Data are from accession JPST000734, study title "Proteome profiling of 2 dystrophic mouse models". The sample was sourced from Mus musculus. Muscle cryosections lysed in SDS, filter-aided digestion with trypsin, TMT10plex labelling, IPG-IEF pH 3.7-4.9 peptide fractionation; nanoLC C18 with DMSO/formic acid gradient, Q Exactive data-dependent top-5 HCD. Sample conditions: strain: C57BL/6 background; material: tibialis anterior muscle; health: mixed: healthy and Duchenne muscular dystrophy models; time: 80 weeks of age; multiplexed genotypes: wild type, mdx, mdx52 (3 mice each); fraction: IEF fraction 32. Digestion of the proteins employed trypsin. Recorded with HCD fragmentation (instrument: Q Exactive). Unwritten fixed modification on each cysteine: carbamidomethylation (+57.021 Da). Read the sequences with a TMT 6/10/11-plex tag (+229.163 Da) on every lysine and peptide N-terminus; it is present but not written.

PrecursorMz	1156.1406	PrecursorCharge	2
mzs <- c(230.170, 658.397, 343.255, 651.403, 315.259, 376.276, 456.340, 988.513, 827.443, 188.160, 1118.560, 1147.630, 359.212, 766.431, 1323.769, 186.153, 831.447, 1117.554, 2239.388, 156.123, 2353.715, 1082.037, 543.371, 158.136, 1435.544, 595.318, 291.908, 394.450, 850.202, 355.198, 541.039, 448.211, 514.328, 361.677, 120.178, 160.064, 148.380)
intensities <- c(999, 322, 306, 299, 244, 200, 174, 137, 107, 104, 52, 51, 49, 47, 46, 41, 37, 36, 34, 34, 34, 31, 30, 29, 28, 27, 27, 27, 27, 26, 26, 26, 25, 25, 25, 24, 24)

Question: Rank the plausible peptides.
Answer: LLSDNTDEAKDFQK
Estimated probability: 0.99

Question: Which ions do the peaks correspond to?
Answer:
| m/z | ion |
|---|---|
| 230.170 | intact tag |
| 658.397 | b4+ |
| 343.255 | b1+ |
| 651.403 | y3+ |
| 315.259 | a1+ |
| 376.276 | y1+ |
| 456.340 | b2+ |
| 988.513 | b7+ |
| 827.443 | y10++ |
| 1147.630 | p-NH3++ |
| 766.431 | y4+ |
| 1323.769 | y7+ |
| 1117.554 | b8+ |
| 543.371 | b3+ |